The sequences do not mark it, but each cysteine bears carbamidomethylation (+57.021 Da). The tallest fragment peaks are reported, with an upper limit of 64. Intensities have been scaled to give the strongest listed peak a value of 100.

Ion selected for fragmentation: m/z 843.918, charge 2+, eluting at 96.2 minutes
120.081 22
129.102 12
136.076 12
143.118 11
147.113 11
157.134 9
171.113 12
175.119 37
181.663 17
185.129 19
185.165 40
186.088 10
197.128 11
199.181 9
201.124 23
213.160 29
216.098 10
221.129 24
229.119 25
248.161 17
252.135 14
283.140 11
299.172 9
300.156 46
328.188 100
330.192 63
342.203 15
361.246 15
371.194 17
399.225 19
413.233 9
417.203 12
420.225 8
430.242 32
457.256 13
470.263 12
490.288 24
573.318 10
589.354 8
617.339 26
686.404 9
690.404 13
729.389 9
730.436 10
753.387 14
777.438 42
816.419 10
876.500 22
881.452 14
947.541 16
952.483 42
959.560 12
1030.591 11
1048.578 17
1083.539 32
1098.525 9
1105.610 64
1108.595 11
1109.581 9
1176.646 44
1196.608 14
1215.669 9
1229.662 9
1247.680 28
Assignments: y1 175.12 | y4 420.23 | y7 753.39 | y8 881.45 | y9 952.48 | y10 1083.54 | y11 1196.61 | a2 221.13 | F immonium 120.08
Likeliest peptide: TFGGQLMAQSFVASSR
Probability correct: 0.90
Modifications: none | Elemental formula: C73H115N21O23S | Theoretical neutral mass: 1685.8195 Da | Matched intensity: 16% | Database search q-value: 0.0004 | Protein match: Probable acyl-CoA thioesterase II TesB1 (tesB1, O06135) | Observed mass: 1685.821 Da | Stretches of unproven order: T1-Q5, S10-V12, A13-S15
Probably co-isolated: VLDLAAGTAVSTVELTK/2 at m/z 844.48, with y1 147.11 | b2 213.16 | y2 248.16 | b3 328.19 | y3 361.25 | y4 490.29 | y5 589.35 | y6 690.40 | y7 777.44 | y8 876.50 | y9 947.54 | y11 1105.61 | y12 1176.65 | y13 1247.68

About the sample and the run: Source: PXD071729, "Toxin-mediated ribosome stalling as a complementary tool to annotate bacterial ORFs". The material is from Mycobacterium tuberculosis H37Rv. Digestion of the proteins employed trypsin. Note that the instrument was Orbitrap Eclipse.